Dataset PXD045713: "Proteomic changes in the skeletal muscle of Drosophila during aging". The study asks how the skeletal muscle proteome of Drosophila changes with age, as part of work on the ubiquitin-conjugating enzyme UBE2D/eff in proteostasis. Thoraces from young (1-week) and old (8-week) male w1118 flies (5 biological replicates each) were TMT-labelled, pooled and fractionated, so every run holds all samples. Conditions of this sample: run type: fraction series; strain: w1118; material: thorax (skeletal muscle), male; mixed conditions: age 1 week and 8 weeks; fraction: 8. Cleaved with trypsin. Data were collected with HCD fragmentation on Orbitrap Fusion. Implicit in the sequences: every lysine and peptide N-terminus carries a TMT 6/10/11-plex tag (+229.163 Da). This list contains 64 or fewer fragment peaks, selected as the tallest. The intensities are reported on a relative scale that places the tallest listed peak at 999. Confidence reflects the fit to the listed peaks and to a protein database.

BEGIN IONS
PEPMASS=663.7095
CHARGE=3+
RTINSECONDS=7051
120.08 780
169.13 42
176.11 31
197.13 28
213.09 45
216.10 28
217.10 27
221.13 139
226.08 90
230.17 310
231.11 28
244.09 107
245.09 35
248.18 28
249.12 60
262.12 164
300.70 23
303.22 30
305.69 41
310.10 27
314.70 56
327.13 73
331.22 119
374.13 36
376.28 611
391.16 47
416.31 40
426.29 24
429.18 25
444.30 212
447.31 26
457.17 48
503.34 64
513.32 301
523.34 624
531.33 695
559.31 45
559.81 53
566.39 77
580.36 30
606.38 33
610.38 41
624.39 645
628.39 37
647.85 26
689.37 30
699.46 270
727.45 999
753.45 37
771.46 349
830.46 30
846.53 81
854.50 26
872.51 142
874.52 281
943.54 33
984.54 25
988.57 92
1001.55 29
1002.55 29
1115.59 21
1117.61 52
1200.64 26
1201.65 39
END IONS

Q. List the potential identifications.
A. TLSPVFNETFTFK
Confidence: near certain
Lower-ranked matches: -

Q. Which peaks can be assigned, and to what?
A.
120.08,imm F
169.13,internal PV-CO
197.13,internal PV
216.10,internal NE-CO
221.13,internal TF-CO
226.08,internal NE-H2O
230.17,cleaved tag
231.11,internal TF-H2O
244.09,internal NE
249.12,internal TF
262.12,internal FN
303.22,a1+
331.22,b1+
376.28,y1+
391.16,internal FNE
416.31,a2+
426.29,b2-H2O+
444.30,b2+
503.34,a3+
513.32,b3-H2O+
523.34,y2+
531.33,b3+
606.38,y3-H2O+
610.38,b4-H2O+
624.39,y3+
628.39,b4+
699.46,a5+
727.45,b5+
753.45,y4-H2O+
771.46,y4+
846.53,a6+
854.50,y5-H2O+
872.51,y5+
874.52,b6+
988.57,b7+
1001.55,y6+
1002.55,y6+ 13C
1115.59,y7+
1117.61,b8+
1200.64,b9-H2O+

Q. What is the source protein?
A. Synaptotagmin 1 (Syt1, P21521), residues 252 to 264.

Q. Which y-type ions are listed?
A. y1, y2, y3, y4, y5, y6 and y7.